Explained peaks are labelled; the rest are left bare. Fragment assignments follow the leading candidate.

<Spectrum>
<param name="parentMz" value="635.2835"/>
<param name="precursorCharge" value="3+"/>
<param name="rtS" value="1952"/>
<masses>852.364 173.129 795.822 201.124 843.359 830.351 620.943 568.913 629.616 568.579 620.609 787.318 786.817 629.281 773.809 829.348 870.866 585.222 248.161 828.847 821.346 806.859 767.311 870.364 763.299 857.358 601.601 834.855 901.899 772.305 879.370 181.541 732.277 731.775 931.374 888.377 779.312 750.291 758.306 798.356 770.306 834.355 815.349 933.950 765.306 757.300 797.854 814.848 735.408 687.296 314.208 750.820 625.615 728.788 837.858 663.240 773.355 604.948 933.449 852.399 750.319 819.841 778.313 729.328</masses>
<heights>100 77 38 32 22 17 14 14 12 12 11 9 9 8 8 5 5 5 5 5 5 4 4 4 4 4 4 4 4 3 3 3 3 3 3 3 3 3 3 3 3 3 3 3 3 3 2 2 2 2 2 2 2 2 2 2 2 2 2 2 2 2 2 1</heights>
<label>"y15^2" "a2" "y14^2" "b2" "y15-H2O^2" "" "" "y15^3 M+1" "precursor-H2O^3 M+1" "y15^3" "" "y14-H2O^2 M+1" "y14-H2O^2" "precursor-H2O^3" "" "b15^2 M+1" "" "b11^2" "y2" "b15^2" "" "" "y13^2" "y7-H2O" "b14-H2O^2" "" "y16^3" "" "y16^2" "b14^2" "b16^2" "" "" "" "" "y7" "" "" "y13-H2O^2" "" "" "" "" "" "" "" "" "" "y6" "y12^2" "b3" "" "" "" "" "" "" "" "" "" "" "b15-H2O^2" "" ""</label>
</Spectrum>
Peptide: TVIGC[Carbamidomethyl]SGFHGDC[Carbamidomethyl]LTLTK + a calcium ion in place of two protons (+37.947 Da) (site open)
Assignment confidence: probable, 90%
Protein match: Proteasome subunit beta type-1 (PSMB1, P20618) | Taxon: Homo sapiens | Measured neutral mass: 1902.829 Da

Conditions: The sample was prepared from Homo sapiens. Proteolysis: trypsin. Spectra from Orbitrap Eclipse.